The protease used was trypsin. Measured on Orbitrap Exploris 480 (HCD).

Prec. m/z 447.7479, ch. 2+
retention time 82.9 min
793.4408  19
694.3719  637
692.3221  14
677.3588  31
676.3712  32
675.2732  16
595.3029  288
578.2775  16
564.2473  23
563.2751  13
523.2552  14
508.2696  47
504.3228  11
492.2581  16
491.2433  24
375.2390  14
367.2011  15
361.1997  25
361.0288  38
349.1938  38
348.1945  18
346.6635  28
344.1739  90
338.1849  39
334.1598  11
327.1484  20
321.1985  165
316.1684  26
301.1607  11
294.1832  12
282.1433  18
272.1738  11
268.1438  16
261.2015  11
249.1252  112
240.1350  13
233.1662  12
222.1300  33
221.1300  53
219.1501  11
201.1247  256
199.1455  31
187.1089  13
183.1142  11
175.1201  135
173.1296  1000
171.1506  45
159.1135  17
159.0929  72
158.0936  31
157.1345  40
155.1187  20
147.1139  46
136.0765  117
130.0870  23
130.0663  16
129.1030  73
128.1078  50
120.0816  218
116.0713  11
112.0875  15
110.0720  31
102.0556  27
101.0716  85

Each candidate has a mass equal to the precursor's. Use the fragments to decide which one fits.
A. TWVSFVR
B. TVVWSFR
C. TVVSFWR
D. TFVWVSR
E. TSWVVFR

C.

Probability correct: 99%
Fragment assignments:
a2+	173.1296
y5+	694.3719
y4+	595.3029
b2+	201.1247
imm. F	120.0816
y1+	175.1201
y2-NH3+	344.1739
imm. W	159.0929
y3+	508.2696
int(VV-CO)	171.1506
int(VV)	199.1455
y1-NH3+	158.0936
y2+	361.1997
y3-NH3+	491.2433
y6+	793.4408
int(VS-CO)	159.1135
y4-NH3+	578.2775
imm. R-NH3	112.0875
int(VS)	187.1089
int(FW)	334.1598
b2-H2O+	183.1142